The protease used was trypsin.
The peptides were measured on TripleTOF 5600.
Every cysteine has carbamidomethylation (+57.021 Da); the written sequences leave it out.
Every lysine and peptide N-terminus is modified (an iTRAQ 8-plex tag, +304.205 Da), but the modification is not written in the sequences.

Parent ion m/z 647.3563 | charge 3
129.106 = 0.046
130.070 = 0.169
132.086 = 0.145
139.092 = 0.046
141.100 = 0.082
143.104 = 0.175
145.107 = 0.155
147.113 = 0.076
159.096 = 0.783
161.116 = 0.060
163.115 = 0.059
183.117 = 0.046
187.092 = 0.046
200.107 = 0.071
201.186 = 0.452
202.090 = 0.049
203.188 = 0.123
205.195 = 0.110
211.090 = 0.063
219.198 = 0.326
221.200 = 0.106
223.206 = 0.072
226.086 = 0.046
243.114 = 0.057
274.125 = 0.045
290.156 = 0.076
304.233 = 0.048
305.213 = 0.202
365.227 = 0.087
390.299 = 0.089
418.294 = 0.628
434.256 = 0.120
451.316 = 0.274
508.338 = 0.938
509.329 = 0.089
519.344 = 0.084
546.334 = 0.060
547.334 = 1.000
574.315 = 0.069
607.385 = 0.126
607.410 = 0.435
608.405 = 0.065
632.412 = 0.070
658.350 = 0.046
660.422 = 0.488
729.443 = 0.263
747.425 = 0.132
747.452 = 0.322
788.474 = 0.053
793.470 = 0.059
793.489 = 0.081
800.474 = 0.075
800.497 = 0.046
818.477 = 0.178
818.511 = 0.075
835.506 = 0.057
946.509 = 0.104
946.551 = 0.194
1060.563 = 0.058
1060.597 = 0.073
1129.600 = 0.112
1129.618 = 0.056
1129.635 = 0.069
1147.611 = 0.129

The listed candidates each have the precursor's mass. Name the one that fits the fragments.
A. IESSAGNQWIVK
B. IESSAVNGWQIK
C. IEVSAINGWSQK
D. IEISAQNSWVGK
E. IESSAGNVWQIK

IEISAQNSWVGK, listed as D. Matched b and y ions stand at 4 for A, 3 for B, 3 for C, 12 for D and 4 for E.

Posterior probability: 99%
Identified fragments: y1 = 451.316 | y2 = 508.338 | y3 = 607.410 | y4 = 793.489 | b1 = 418.294 | b2 = 547.334 | b3 = 660.422 | b4 = 747.452 | b5 = 818.477 | b6 = 946.551 | b7 = 1060.597 | b8 = 1147.611 | b4-H2O = 729.443 | b5-H2O = 800.474 | b8-H2O = 1129.618 | a1 = 390.299 | a2 = 519.344 | cleaved tag = 305.213